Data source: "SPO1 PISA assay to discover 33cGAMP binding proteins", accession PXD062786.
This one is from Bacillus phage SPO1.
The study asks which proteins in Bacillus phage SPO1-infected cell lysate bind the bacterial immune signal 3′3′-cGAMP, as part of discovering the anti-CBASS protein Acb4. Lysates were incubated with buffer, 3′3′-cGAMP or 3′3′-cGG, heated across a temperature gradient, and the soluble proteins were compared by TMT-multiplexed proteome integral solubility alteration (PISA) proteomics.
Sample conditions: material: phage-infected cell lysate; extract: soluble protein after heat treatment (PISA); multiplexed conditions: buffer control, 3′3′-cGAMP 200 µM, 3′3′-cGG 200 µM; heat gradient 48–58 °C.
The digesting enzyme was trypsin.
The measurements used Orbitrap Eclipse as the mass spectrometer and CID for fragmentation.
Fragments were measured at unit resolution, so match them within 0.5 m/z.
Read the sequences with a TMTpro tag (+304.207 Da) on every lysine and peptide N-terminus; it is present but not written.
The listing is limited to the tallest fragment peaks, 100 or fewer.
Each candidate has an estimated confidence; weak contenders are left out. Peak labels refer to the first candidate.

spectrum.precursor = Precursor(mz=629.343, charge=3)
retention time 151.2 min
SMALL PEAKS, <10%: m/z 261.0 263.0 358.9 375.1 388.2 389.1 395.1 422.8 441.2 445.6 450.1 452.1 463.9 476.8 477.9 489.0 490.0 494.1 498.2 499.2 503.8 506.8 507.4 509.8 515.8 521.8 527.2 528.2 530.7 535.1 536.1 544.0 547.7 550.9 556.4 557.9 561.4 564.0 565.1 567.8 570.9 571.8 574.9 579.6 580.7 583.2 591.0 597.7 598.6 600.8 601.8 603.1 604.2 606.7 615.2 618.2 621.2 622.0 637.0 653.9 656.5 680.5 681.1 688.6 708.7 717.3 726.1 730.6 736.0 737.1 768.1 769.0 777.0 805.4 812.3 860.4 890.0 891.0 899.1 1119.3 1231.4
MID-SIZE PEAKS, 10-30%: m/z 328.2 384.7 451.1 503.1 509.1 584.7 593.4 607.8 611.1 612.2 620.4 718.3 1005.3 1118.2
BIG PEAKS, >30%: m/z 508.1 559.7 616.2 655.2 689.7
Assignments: y1 at 451.1; y2 at 508.1; y3 at 655.2; y3^2 at 328.2; y4^2 at 384.7; y5^2 at 441.2; b6^2 at 445.6; b7 at 1005.3; b7^2 at 503.1; b8^2 at 559.7; b9 at 1231.4; b9^2 at 616.2; b10^2 at 689.7; b11^2 at 718.3; b9-17^2 or b9-18^2 at 607.8; y1 isotope at 452.1; y2 isotope at 509.1
Assignment: N(deam)GDNALDLLM(ox)GK
Est. probability: 0.90
Next best: NGDN(deam)ALDLLM(ox)GK [0.10]
The doubt is over which residue is modified.
Theoretical neutral mass: 1885.0112 Da | Share of listed intensity explained: 63%